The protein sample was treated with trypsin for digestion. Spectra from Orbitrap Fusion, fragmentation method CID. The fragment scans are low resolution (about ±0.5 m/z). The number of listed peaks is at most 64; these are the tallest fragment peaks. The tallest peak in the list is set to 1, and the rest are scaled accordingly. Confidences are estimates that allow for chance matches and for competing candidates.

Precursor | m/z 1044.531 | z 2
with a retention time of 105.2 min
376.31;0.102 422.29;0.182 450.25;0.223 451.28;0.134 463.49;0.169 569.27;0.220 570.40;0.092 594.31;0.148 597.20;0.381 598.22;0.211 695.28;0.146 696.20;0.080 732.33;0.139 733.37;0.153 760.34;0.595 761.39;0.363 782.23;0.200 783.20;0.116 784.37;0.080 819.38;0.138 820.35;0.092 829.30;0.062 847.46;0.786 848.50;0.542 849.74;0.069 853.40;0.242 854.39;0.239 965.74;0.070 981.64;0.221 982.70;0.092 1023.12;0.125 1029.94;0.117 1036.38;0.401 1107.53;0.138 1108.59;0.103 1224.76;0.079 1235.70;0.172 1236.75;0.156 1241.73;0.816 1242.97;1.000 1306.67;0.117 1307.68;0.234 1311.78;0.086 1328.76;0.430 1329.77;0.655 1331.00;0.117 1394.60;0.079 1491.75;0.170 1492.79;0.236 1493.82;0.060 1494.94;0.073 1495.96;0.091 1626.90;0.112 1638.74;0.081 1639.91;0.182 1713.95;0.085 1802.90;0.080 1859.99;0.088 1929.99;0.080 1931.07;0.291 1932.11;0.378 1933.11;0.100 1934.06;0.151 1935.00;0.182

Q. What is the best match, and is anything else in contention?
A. {"[TMT6plex]-GYFYSPYQASTMSK[TMT6plex]": "99%"}

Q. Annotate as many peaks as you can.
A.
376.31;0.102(y1) 422.29;0.182(a2) 450.25;0.223(b2) 451.28;0.134(none) 463.49;0.169(y2) 569.27;0.220(a3) 570.40;0.092(none) 594.31;0.148(y3) 597.20;0.381(b3) 598.22;0.211(none) 695.28;0.146(y4) 696.20;0.080(y4 13C) 732.33;0.139(a4) 733.37;0.153(none) 760.34;0.595(b4) 761.39;0.363(b4 13C) 782.23;0.200(y5) 783.20;0.116(y5 13C) 784.37;0.080(none) 819.38;0.138(a5) 820.35;0.092(none) 829.30;0.062(b5-H2O) 847.46;0.786(b5) 848.50;0.542(b5 13C) 849.74;0.069(none) 853.40;0.242(y6) 854.39;0.239(none) 965.74;0.070(none) 981.64;0.221(y7) 982.70;0.092(y7 13C) 1023.12;0.125(none) 1029.94;0.117(none) 1036.38;0.401(precursor-NH3++) 1107.53;0.138(b7) 1108.59;0.103(b7 13C) 1224.76;0.079(y9-NH3) 1235.70;0.172(b8) 1236.75;0.156(b8 13C) 1241.73;0.816(y9) 1242.97;1.000(none) 1306.67;0.117(b9) 1307.68;0.234(none) 1311.78;0.086(none) 1328.76;0.430(y10) 1329.77;0.655(none) 1331.00;0.117(none) 1394.60;0.079(none) 1491.75;0.170(y11) 1492.79;0.236(none) 1493.82;0.060(none) 1494.94;0.073(b11) 1495.96;0.091(none) 1626.90;0.112(none) 1638.74;0.081(y12) 1639.91;0.182(none) 1713.95;0.085(none) 1802.90;0.080(none) 1859.99;0.088(none) 1929.99;0.080(none) 1931.07;0.291(none) 1932.11;0.378(none) 1933.11;0.100(none) 1934.06;0.151(none) 1935.00;0.182(none)

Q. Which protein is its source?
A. Transmembrane protein 43 (PAPYR_4636, A0ABQ8UJD6), residues 224 to 237 (other genes whose proteins hold it: 1).

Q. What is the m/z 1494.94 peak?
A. The peak at m/z 1494.94 belongs to b11, i.e. the first 11 residues (GYFYSPYQAST), charge 1+.

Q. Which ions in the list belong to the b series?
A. b2, b3, b4, b5, b7, b8, b9 and b11.